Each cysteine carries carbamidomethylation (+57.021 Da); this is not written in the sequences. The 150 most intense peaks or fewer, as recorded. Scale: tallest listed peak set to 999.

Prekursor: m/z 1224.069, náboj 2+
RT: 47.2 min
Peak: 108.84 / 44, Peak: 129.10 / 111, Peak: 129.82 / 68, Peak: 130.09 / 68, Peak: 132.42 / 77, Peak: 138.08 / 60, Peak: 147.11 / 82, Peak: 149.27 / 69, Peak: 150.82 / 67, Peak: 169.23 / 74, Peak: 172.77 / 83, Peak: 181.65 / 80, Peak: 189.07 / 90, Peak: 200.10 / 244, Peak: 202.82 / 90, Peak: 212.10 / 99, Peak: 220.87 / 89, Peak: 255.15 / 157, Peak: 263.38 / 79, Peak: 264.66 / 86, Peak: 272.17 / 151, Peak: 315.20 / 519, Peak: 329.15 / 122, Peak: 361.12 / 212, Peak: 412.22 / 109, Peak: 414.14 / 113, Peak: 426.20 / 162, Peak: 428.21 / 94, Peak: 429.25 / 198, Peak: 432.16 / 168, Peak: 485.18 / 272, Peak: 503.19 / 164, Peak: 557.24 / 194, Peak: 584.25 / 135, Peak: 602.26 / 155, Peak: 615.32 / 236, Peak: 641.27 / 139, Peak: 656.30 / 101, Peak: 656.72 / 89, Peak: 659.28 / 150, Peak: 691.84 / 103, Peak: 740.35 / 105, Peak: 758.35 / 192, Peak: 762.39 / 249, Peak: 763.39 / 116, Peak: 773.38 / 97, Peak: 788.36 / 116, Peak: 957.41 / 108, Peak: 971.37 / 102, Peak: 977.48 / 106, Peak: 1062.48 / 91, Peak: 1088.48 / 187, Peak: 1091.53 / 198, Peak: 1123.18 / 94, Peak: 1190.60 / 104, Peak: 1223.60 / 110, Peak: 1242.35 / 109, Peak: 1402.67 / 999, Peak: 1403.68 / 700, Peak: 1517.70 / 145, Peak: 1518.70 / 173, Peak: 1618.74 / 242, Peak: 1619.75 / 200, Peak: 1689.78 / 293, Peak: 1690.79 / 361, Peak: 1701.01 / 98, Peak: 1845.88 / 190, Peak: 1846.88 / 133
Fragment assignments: 147.11 y1 +K, 315.20 y3 +PA, 429.25 y4 +N, 615.32 y5 +W, 762.39 y6 +F, 977.48 y8 +SQ, 1091.53 y9 +N, 1190.60 y10 +V, 1402.67 y12 +PD, 1517.70 y13 +D, 1618.74 y14 +T, 1689.78 y15 +A, 1845.88 y17 +GV, 200.10 b3 +AAG, 503.19 b6 +MGD, 602.26 b7 +V, 659.28 b8 +G, 758.35 b9 +V, 129.10 y1-H2O, 130.09 y1-NH3, 412.22 y4-NH3, 485.18 b6-H2O, 584.25 b7-H2O, 641.27 b8-H2O, 740.35 b9-H2O, 189.07 internal-GM, 212.10 internal-NP, 329.15 internal-DVN, 361.12 internal-GMGD, 426.20 internal-PDVN, 763.39 y6 M+1, 1403.68 y12 M+1, 1518.70 y13 M+1, 1619.75 y14 M+1, 1690.79 y15 M+1, 1846.88 y17 M+1
What it could be:
1. AAGMGDVGVATDPDVNSQFWNPAK, probability 0.99
PTMs: none | Theoretical neutral mass: 2446.1223 Da | Backbone bonds with an ion: 16 of 23 | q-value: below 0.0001 | Order not fixed by the main ion series: A1-G3, M4-D6, P13-D14, S17-Q18, P22-A23

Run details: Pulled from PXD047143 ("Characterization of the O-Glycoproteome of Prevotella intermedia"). This one is from Prevotella intermedia ATCC 25611 = DSM 20706. Conditions of this sample: strain: ATCC 25611. Cleavage enzyme: trypsin. MS used: Orbitrap Fusion Lumos.